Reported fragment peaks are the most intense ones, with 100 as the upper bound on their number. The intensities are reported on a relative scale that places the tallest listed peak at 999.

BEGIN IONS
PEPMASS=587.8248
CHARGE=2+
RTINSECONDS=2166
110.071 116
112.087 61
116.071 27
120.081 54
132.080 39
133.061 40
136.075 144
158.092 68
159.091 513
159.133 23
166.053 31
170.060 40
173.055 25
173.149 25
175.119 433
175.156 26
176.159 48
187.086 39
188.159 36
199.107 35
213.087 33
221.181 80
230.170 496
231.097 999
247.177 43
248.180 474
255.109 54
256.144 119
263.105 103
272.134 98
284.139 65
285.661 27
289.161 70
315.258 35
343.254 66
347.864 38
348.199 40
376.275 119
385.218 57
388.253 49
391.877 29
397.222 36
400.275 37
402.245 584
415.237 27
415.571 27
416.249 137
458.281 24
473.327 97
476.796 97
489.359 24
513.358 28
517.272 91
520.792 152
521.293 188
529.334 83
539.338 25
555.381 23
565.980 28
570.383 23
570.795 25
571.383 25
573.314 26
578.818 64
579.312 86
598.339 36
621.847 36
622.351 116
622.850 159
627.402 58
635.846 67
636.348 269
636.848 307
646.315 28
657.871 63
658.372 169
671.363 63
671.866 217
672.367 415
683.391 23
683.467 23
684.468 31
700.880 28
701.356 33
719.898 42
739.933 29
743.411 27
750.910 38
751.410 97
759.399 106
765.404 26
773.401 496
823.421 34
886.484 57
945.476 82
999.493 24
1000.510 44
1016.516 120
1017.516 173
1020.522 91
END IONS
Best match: [+229.1629]-WLEDINR
Conf.: firm, 99%
Formula: C50[13C]4H84N13[15N]O15 | Error: +0.5 ppm | Measured neutral mass: 1173.635 Da
Assigned peaks: 175.119 [y1], 289.161 [y2], 402.245 [y3], 517.272 [y4], 646.315 [y5], 759.399 [y6], 416.249 [b1], 529.334 [b2], 658.372 [b3], 773.401 [b4], 886.484 [b5], 158.092 [y1-NH3], 272.134 [y2-NH3], 385.218 [y3-NH3], 388.253 [a1], 578.818 [precursor-H2O(2+)], 579.312 [precursor-NH3(2+)], 112.087 [imm R-NH3], 159.091 [imm W], 230.170 [intact tag]

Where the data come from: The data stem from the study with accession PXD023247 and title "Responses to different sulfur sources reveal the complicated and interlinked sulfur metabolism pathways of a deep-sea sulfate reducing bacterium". The sample analysed here came from Oceanidesulfovibrio marinus. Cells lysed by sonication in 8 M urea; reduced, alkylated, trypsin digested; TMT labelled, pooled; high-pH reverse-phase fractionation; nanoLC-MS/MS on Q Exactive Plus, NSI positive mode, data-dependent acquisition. Sample conditions: run type: fraction series; strain: CS1; material: cells. Proteins were subjected to digestion with trypsin. Instrument and fragmentation method: Q Exactive Plus, HCD.